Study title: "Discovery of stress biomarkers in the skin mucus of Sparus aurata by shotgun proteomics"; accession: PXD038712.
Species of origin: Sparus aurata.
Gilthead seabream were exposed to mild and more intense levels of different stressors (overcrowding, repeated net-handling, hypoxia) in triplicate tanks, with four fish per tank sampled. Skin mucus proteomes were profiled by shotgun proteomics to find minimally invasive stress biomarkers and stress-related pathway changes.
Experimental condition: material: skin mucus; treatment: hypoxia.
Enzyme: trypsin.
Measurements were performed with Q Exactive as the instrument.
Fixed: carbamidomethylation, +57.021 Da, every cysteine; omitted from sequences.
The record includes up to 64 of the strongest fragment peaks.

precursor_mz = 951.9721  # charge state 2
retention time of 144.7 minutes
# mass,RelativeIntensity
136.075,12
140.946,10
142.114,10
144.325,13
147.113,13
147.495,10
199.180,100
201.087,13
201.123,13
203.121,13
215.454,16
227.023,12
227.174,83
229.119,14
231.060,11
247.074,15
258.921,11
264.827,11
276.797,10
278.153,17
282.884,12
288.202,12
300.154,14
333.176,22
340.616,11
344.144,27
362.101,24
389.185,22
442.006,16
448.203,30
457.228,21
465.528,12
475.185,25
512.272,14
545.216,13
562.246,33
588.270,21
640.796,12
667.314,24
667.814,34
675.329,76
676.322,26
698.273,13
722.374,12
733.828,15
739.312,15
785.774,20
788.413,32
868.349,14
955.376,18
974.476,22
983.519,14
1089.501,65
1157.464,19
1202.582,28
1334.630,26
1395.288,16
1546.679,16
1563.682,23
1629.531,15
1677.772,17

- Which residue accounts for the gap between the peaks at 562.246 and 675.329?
  Subtraction gives 113.083, which matches the residue mass of leucine or isoleucine (L/I) (113.084).

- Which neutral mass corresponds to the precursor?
  A neutral mass of 1901.930 Da follows from (m/z − 1.00728) × 2.

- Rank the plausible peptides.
  LLLDDMLDDAILNDGEK, probability 0.99

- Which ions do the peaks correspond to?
  147.113 [y1] | 199.180 [a2] | 201.123 [int. LD-CO] | 227.174 [b2] | 229.119 [int. LD] | 231.060 [int. DD] | 247.074 [int. DM] | 300.154 [int. DAI] | 333.176 [y3] | 344.144 [int. LDD] | 362.101 [int. DDM] | 448.203 [y4] | 457.228 [int. LLDD] | 475.185 [int. LDDM] | 545.216 [y5-NH3] | 562.246 [y5] | 667.314 [y12(2+)] | 667.814 [y12(2+) iso1] | 675.329 [y6] | 788.413 [y7] | 974.476 [y9] | 1089.501 [y10] | 1202.582 [y11] | 1563.682 [y14]

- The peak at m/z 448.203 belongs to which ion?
  m/z 448.203 is labelled y4, which refers to the last 4 residues (DGEK), charge 1+.

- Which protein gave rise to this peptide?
  Caspase a (LOC115594230, A0A671UXN2), residues 24 to 40.

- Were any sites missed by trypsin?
  None.

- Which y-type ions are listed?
  y1, y3, y4, y5, y6, y7, y9, y10, y11, y12 and y14.